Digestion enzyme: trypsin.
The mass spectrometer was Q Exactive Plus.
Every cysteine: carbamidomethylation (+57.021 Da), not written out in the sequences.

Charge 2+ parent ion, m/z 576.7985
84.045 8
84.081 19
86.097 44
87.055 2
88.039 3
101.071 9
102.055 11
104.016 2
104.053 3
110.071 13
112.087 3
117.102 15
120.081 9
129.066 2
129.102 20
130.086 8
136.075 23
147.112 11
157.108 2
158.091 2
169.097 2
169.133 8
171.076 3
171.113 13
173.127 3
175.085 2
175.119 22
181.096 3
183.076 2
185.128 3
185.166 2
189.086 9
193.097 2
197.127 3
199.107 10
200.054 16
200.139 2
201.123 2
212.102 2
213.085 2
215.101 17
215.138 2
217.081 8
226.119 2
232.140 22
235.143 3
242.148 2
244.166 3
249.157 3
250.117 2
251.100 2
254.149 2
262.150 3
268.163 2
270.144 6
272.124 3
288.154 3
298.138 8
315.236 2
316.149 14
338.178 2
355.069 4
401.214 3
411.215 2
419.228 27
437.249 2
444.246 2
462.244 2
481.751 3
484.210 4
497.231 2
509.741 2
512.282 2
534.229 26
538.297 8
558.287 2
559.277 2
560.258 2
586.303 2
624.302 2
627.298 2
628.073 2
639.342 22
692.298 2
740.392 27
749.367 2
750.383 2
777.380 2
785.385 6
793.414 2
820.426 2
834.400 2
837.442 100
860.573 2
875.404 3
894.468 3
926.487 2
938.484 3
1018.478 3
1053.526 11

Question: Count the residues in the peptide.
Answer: Residues: 10.

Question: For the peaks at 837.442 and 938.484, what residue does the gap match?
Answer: The spacing of 101.042 matches threonine (T), whose residue mass is 101.048.

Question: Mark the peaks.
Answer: 175.119 -> y1 +R, 338.178 -> y2 +Y, 437.249 -> y3 +V, 538.297 -> y4 +T, 639.342 -> y5 +T, 740.392 -> y6 +T, 837.442 -> y7 +P, 419.228 -> y7^2, 938.484 -> y8 +T, 1053.526 -> y9 +D, 215.101 -> b2 +VD, 316.149 -> b3 +T, 157.108 -> y1-18, 158.091 -> y1-17, 820.426 -> y7-17, 298.138 -> b3-18, 288.154 -> a3, 171.113 -> int TP-28, 173.127 -> int TV-28, 181.096 -> int TP-18, 189.086 -> int DT-28, 199.107 -> int TP, 201.123 -> int TV, 217.081 -> int DT, 88.039 -> imm. D, 112.087 -> imm. R-17, 136.075 -> imm. Y

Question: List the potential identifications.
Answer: VDTPTTTVYR
Probability correct: 99%
Runners-up: none close